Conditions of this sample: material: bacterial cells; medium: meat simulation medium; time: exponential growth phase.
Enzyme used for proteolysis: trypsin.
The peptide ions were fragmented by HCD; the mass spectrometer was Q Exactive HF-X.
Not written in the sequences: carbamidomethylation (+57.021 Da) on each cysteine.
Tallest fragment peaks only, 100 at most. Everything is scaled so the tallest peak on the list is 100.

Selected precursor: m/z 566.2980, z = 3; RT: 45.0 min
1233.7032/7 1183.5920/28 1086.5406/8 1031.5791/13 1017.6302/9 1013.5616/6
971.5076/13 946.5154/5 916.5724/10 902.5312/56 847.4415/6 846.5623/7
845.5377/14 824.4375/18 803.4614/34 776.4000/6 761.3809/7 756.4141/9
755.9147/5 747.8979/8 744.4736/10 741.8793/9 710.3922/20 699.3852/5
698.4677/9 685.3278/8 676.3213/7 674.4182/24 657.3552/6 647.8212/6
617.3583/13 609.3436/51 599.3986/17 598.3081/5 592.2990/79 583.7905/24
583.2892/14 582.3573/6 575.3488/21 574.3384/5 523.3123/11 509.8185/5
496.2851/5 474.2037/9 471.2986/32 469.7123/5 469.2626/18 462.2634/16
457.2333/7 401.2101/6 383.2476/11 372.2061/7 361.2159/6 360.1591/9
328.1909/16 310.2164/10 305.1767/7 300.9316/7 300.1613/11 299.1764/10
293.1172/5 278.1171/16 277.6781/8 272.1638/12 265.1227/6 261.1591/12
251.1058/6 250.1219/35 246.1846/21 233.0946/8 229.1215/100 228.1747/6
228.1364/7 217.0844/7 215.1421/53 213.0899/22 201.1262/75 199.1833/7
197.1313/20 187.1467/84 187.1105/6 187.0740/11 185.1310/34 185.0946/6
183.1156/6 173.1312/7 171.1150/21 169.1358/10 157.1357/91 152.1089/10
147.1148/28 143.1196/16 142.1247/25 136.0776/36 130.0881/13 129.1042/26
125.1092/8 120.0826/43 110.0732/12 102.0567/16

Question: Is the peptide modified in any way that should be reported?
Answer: No, nothing to report.

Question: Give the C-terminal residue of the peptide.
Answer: It is lysine (K).

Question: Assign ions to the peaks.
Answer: 147.1148: y1 +K, 246.1846: y2 +V, 383.2476: y3 +H, 609.3436: y5 +PE, 305.1767: y5^2, 710.3922: y6 +T, 824.4375: y7 +N, 971.5076: y8 +F, 1086.5406: y9 +D, 1183.5920: y10 +P, 592.2990: y10^2, 685.3278: y12^2 +GE, 741.8793: y13^2 +L, 215.1421: b2 +LT, 129.1042: y1-H2O, 130.0881: y1-NH3, 228.1747: y2-H2O, 583.2892: y10-H2O^2, 583.7905: y10-NH3^2, 647.8212: y11-H2O^2, 676.3213: y12-H2O^2, 197.1313: b2-H2O, 310.2164: b3-H2O, 496.2851: b5-H2O, 187.1467: a2, 272.1638: internal-TLG, 300.1613: internal-LGE, 360.1591: internal-PDF, 401.2101: internal-TLGE, 474.2037: internal-PDFN, 102.0567: imm. E, 110.0732: imm. H, 120.0826: imm. F

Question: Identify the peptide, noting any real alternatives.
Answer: LTLGEPDFNTPEHVK
Posterior probability: 99%
Could also be: -
Probable co-eluting peptide: VEVEVITDVK [z=2] - 229.1215: b2, 328.1909: b3, 361.2159: y3, 457.2333: b4, 462.2634: y4, 575.3488: y5, 674.4182: y6, 803.4614: y7, 902.5312: y8, 1031.5791: y9